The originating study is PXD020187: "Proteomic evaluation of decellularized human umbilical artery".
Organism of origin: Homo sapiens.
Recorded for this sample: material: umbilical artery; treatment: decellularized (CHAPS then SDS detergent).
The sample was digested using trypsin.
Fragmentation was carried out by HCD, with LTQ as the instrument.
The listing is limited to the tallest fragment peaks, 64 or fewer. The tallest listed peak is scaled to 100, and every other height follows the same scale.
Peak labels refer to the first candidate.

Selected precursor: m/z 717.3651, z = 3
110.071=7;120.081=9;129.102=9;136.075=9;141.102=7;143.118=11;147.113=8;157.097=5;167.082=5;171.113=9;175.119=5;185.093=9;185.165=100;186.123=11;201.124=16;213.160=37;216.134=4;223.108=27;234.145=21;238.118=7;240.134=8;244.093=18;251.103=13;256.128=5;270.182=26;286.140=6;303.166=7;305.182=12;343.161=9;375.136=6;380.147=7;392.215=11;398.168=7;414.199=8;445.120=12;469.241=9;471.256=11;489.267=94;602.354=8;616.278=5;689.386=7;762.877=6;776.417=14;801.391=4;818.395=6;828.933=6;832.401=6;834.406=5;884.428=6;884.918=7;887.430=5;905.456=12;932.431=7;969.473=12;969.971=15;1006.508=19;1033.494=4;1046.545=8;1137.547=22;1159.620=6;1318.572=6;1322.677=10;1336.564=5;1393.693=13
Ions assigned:
- a2, 185.165
- y5, 489.267
- b2, 213.160
- b3, 270.182
- y11, 1137.547
- y2, 234.145
- y10, 1006.508
- int DQ, 244.093
- int SL, 201.124
- y18 2+ M+1, 969.971
- y8, 776.417
- y13, 1393.693
- y9, 905.456
- y3, 305.182
- y18 2+, 969.473
- int GL-CO, 143.118
- y5-H2O, 471.256
- y4, 392.215
- y12, 1322.677
- int PSAS, 343.161
- int GL, 171.113
- y1-H2O, 129.102
- int PS, 185.093
- y1, 147.113
- int GLDQ, 414.199
- y6, 602.354
- int PSA-H2O, 238.118
- y7, 689.386
- y15-NH3 2+, 818.395
- int GLD, 286.140
- int DQM, 375.136
- y14 2+, 762.877
- int PSA, 256.128
- int PS-H2O, 167.082
- int VG, 157.097
- y2-H2O, 216.134
Best match: IVGLDQMAK[+57.0215]MTESSLPSASK [strong]
Bond coverage: 16 of 19; Protein: Myosin-11 (MYH11, P35749); Taxon: Homo sapiens; Precursor neutral mass: 2149.073 Da